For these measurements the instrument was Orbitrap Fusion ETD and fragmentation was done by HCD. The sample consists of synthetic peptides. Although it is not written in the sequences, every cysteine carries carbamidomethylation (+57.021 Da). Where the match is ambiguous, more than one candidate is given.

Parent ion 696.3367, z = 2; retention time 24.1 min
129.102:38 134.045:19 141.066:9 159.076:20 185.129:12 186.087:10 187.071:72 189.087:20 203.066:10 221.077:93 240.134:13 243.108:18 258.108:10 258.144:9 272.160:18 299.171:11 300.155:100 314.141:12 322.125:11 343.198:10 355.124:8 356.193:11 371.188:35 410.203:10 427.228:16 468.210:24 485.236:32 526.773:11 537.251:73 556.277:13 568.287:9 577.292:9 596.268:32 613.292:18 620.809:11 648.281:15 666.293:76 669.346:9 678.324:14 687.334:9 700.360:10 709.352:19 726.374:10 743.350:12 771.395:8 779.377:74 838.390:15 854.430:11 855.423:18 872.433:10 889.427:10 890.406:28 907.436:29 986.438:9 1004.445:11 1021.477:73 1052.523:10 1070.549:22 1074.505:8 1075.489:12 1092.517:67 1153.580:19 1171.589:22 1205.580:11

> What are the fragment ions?
y1 = 134.045, y2 = 221.077, y3 = 322.125, y5 = 537.251, y6 = 666.293, y7 = 779.377, y8 = 907.436, y9 = 1021.477, y10 = 1092.517, b2 = 187.071, b3 = 300.155, b4 = 371.188, b5 = 485.236, b6 = 613.292, b7 = 726.374, b8 = 855.423, b10 = 1070.549, b11 = 1171.589, y2-H2O = 203.066, y6-H2O = 648.281, y8-H2O = 889.427, y8-NH3 = 890.406, y9-NH3 = 1004.445, y10-H2O = 1074.505, y10-NH3 = 1075.489, b5-NH3 = 468.210, b6-NH3 = 596.268, b7-NH3 = 709.352, b8-NH3 = 838.390, b10-H2O(2+) = 526.773, b11-H2O = 1153.580, b11-H2O(2+) = 577.292, b12-H2O(2+) = 620.809, a2 = 159.076, a3 = 272.160, a4 = 343.198, prec-H2O(2+) = 687.334, internal IA = 185.129, internal AN = 186.087, internal ST = 189.087, internal EK-H2O = 240.134, internal NQ = 243.108, internal EK = 258.144, internal IAN = 299.171, internal ANQ = 314.141, internal NQL = 356.193, internal IANQ = 427.228

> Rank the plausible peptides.
1. GEIANQLEKSTSD (99%)

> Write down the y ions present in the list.
y1, y2, y3, y5, y6, y7, y8, y9 and y10.

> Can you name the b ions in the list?
b2, b3, b4, b5, b6, b7, b8, b10 and b11.

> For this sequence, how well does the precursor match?
The m/z calculates to 696.3361, so the error is +0.9 ppm.

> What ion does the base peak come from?
m/z 300.155 is b3: the first 3 residues (GEI), charge 1+.